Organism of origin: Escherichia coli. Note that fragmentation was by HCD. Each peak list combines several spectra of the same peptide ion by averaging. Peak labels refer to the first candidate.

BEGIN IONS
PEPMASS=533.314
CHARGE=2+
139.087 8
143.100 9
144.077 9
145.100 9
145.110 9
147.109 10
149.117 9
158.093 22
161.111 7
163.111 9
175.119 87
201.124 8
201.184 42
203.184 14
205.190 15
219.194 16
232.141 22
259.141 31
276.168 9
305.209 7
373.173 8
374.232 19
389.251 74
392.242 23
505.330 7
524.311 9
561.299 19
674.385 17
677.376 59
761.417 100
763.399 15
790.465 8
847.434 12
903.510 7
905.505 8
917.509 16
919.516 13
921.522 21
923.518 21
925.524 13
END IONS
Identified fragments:
175.12 → y1
276.17 → y2
389.25 → y3
561.30 → y5
674.39 → y6
392.24 → b1
505.33 → b2
677.38 → b4
790.47 → b5
158.09 → y1-NH3
259.14 → y2-NH3
524.31 → p-H2O(2+)
305.21 → tag ion
Rank 1: (itraq8)-SLGDITR 99%
Modified residues: an iTRAQ 8-plex tag on the N-terminus; Calculated mass: 1064.6133 Da; Bonds covered: 5 of 6; Protein match: Aconitate hydratase A (acnA, P25516); Residues the ladder does not order: G3-D4